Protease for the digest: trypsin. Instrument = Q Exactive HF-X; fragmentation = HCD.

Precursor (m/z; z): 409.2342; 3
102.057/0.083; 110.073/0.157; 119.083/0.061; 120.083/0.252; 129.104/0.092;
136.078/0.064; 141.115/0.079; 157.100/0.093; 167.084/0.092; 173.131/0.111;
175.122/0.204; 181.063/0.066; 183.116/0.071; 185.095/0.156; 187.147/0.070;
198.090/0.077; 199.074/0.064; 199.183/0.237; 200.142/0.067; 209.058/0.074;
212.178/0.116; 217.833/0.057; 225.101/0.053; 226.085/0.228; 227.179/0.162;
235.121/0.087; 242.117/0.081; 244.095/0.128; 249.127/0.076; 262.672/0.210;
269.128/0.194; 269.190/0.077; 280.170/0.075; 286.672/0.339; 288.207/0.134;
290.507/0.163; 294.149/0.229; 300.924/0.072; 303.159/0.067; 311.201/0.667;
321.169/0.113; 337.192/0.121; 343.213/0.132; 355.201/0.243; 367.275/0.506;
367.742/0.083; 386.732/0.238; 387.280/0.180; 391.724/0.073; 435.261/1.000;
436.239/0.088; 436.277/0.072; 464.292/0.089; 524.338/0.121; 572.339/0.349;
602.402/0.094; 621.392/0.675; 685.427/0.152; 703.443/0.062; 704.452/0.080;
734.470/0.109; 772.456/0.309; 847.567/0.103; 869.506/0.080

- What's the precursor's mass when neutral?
  With 1.00728 as the proton mass, (m/z − 1.00728) × 3 = 1224.681 Da.

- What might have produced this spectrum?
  {"ENIPSLHFIR": 0.99}

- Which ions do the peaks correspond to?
  a1 = 102.06; immonium H = 110.07; immonium F = 120.08; y1 = 175.12; b2-H2O = 226.09; b2 = 244.10; y4(2+) = 286.67; y2 = 288.21; y7(3+) = 290.51; y5(2+) = 343.21; y6(2+) = 386.73; y7(2+) = 435.26; y4 = 572.34; y5 = 685.43; y6 = 772.46; y7 = 869.51